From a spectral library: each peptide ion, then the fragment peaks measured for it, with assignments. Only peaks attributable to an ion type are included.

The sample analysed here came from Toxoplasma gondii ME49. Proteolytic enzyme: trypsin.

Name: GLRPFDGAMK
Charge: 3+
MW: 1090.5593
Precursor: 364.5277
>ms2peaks
147.113  38 (y1)
171.113  15 (b2)
175.099  8 (y3^2)
244.093  10 (internal DGA)
270.192  13 (internal LR)
278.153  25 (y2)
327.214  39 (b3)
343.685  6 (b6^2)
349.190  16 (y3)
360.155  15 (internal PFD)
374.179  13 (y7-18^2)
383.185  5 (y7^2)
406.212  62 (y4)
452.229  36 (y8-18^2)
461.234  100 (y8^2)
503.228  12 (y5-18)
508.771  8 (y9-18^2)
516.257  42 (internal RPFD)
521.239  30 (y5)
543.339  11 (a5)
571.336  23 (b5)
668.308  4 (y6)
686.360  11 (b6)
743.384  10 (b7)
765.358  5 (y7)
814.421  4 (b8)
Confidence in the match: very high

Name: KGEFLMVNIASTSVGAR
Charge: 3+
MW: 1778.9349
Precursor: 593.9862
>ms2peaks
175.119  16 (y1)
303.178  20 (y3)
345.176  9 (internal TSVG)
402.246  10 (y4)
460.240  15 (b8^2)
489.277  28 (y5)
588.309  8 (precursor-17^3)
590.324  23 (y6)
677.357  100 (y7)
706.360  35 (b6)
730.384  16 (y8-18)
748.395  73 (y8)
805.428  37 (b7)
919.471  99 (b8)
975.531  10 (y10)
1032.554  15 (b9)
Confidence in the match: very high

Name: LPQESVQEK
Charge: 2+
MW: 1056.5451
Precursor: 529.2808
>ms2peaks
147.113  7 (y1)
183.149  10 (a2)
198.124  3 (internal PQ-28)
211.144  4 (b2)
226.118  8 (internal PQ)
258.108  2 (internal QE)
258.145  3 (y2-18)
276.155  2 (y2)
339.202  1 (b3)
355.161  7 (internal PQE)
387.187  3 (y3-17)
404.214  2 (y3)
415.206  8 (y7-18^2)
442.194  3 (internal PQES)
463.735  2 (y8-18^2)
464.224  7 (y8-17^2)
468.245  4 (b4)
472.738  100 (y8^2)
486.257  1 (y4-17)
503.282  2 (y4)
555.283  2 (b5)
590.315  7 (y5)
669.320  2 (internal PQESVQ)
701.348  3 (y6-18)
719.357  23 (y6)
829.405  2 (y7-18)
830.390  7 (y7-17)
847.416  23 (y7)
944.470  13 (y8)
Confidence in the match: very high

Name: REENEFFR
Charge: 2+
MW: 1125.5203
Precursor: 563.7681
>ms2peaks
158.093  10 (y1-17)
175.118  36 (y1)
305.161  17 (y2-17)
415.194  15 (b3)
452.228  4 (y3-17)
469.256  22 (y3)
555.254  100 (precursor-17^2)
630.285  6 (a5)
658.280  37 (b5)
712.340  20 (y5)
777.354  4 (a6)
805.349  38 (b6)
841.383  7 (y6)
924.421  7 (a7)
952.417  26 (b7)
Confidence in the match: very high